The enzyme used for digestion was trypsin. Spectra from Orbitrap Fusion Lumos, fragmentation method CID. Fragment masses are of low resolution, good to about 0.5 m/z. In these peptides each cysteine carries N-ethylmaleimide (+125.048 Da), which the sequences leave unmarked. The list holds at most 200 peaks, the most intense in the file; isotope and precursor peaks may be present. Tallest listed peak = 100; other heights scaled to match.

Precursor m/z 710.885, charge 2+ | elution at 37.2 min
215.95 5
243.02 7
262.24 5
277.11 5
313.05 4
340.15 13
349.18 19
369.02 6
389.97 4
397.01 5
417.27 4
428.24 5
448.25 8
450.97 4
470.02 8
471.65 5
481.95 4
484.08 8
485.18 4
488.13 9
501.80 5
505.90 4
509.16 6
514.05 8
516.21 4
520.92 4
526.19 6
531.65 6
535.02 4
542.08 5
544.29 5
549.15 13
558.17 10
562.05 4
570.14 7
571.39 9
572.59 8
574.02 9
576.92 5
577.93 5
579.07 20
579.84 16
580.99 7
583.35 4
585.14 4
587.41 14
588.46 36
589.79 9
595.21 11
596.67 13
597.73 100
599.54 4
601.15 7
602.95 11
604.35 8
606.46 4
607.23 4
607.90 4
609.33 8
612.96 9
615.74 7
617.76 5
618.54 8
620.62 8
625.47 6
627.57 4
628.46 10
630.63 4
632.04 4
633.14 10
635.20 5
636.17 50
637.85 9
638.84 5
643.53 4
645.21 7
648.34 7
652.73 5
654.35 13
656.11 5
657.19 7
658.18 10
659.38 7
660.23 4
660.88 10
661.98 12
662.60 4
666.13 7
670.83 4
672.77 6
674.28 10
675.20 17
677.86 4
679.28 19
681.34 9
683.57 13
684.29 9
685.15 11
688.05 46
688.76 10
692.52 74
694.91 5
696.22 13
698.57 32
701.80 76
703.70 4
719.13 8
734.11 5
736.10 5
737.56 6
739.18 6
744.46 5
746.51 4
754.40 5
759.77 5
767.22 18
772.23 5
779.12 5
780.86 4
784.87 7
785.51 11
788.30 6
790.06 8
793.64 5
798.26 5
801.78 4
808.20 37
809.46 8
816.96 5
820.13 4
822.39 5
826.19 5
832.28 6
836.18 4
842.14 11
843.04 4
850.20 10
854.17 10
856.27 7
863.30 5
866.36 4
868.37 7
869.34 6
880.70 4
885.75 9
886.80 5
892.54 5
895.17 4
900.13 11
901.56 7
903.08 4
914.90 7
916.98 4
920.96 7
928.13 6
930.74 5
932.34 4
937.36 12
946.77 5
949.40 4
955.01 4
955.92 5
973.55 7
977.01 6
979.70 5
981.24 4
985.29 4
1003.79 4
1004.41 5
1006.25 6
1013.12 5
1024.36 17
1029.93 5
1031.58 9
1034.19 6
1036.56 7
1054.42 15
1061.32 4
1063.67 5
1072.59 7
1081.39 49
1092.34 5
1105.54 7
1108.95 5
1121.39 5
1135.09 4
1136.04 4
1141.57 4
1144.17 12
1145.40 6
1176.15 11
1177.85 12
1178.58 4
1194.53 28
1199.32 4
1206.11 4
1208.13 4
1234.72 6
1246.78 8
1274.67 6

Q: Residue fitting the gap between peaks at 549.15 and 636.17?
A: Observed difference: 87.02. Matching residue: serine (S). Residue mass: 87.03.

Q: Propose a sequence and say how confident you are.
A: IILGSETASTVSSR
Conf.: probable

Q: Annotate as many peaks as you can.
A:
597.73 → y12^2
701.80 → prec-18^2
636.17 → y6
1081.39 → y11
808.20 → y8
1194.53 → y12
349.18 → y3
767.22 → b8-18
1024.36 → y10
1054.42 → b11-18
549.15 → y5
340.15 → b3
696.22 → b7-18
654.35 → y13^2
937.36 → y9
595.21 → b6-18
484.08 → b5

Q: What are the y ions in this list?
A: y3, y5, y6, y8, y9, y10, y11, y12 and y13.

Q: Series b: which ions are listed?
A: b3 and b5.